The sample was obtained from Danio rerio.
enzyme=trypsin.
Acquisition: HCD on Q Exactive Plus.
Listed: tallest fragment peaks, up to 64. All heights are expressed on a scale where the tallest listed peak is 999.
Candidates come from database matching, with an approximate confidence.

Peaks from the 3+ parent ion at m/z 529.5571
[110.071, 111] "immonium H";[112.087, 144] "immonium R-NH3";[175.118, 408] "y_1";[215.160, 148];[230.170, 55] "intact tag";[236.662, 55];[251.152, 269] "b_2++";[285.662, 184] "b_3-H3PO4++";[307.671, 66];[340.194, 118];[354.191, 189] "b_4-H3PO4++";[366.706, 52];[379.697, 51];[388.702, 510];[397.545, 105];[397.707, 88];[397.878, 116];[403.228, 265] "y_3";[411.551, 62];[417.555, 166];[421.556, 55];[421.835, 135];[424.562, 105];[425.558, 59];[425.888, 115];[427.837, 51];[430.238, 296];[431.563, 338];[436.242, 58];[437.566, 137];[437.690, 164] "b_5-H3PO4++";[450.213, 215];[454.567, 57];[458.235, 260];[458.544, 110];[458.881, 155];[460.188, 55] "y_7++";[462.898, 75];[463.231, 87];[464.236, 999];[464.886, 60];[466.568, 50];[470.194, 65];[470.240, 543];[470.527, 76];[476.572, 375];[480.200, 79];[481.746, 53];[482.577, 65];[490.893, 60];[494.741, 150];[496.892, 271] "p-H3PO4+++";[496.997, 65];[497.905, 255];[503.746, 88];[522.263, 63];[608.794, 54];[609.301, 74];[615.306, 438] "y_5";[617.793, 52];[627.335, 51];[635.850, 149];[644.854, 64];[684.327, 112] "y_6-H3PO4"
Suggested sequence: (+229.16)-RDS(+79.97)HS(+79.97)PDVER 99%
Mods: a TMT 6/10/11-plex tag on the N-terminus, phosphorylation on S3 and phosphorylation on S5 | Elemental formula: C55[13C]4H98N19[15N]O27P2 | Theoretical neutral mass: 1585.6490 Da | Mass error: +0.3 ppm | Cleavages seen: 5 of 9 | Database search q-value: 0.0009 | Source protein: Small nuclear ribonucleoprotein 48 (U11/U12) (snrnp48, A0A0R4IMG9) | Residues the ladder does not order: R1-D2, H4-S5, P6-D7, V8-E9